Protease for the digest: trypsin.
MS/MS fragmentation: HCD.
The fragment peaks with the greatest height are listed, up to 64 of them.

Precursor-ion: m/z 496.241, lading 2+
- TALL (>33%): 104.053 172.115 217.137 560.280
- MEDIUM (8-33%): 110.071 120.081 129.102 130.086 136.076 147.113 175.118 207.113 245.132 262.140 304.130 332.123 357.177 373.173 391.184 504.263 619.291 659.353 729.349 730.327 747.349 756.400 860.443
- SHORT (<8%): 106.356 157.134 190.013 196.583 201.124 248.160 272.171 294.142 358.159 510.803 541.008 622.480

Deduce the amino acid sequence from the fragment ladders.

The neutral mass of the precursor (m/z 496.241, 2+) is 990.467 Da.

y series | from C-terminus | start H2O + H+ (19.018):
y1 147.113: +128.095 = K
y2 262.140: +115.027 = D
y3 391.184: +129.044 = E
y4 504.263: +113.079 = L/I
y5 619.291: +115.028 = D
y6 747.349: +128.058 = Q
y7 860.443: +113.094 = L/I
MH+ minus the last y ion: 131.03 = M

b series | from N-terminus | start H+ (1.007):
b2 245.132: +244.125 = a gap consistent with F + P, or L/I + M
b? 730.327: +485.195 = a gap that this step does not resolve
Gap between the last b ion and the whole peptide (MH+, less water): 243.14 = a gap consistent with D + K, or R + S

MLQDLEDK, calculated mass 990.469 Da, is the peptide that was matched. The steps do not tell L from I, so the letters chosen there are not shown by the ladders.

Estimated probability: 99%
Fragment assignments: 104.053 -> immonium M, 129.102 -> y1-H2O, 130.086 -> y1-NH3, 147.113 -> y1, 217.137 -> a2, 245.132 -> b2, 262.140 -> y2, 357.177 -> int. LQD, 358.159 -> int. DLE, 373.173 -> y3-H2O, 391.184 -> y3, 504.263 -> y4, 619.291 -> y5, 729.349 -> y6-H2O, 730.327 -> b6, 747.349 -> y6, 860.443 -> y7